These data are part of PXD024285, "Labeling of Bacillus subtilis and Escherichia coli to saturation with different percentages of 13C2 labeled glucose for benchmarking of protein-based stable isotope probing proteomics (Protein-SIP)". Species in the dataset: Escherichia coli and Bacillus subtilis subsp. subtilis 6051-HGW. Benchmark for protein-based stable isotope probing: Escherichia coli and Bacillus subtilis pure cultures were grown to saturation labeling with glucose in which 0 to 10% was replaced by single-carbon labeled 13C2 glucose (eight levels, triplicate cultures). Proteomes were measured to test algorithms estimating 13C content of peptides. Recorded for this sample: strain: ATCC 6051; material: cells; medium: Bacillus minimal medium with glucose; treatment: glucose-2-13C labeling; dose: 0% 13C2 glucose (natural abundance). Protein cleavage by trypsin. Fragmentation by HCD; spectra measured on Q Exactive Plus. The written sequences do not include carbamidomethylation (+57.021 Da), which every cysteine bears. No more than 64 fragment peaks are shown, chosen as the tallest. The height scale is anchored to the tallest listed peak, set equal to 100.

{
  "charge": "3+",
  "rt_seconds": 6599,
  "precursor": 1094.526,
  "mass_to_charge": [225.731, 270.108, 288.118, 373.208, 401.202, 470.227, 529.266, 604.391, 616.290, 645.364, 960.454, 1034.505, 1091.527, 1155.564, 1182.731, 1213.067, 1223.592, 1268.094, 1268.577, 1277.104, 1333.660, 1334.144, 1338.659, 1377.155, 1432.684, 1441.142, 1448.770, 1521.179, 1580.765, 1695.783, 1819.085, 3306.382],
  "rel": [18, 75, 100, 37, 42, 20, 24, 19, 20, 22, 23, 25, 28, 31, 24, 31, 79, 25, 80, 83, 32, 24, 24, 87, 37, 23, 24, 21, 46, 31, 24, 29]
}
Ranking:
- ATDLQSIQDEISALTDEIDGISNRTEFN(deam)GK - more likely than not, 65%
- ATDLQSIQDEISALTDEIDGISN(deam)RTEFNGK - less likely, 20%
Positional isomers that this scan does not fully resolve.
From protein: Flagellin (hag, P02968)
Location: 106-135
Organism: Bacillus subtilis
Measured neutral mass: 3280.556 Da
Marked peaks (top candidate): 270.108 [b3-H2O], 288.118 [b3], 373.208 [a4], 401.202 [b4], 529.266 [b5], 616.290 [b6], 1034.505 [y19 2+], 1155.564 [y21 2+], 1213.067 [y22 2+], 1223.592 [y11], 1268.094 [y23-H2O 2+], 1268.577 [y23-NH3 2+], 1277.104 [y23 2+], 1333.660 [y24 2+], 1377.155 [y25 2+], 1432.684 [y26-NH3 2+], 1580.765 [y14], 1695.783 [y15]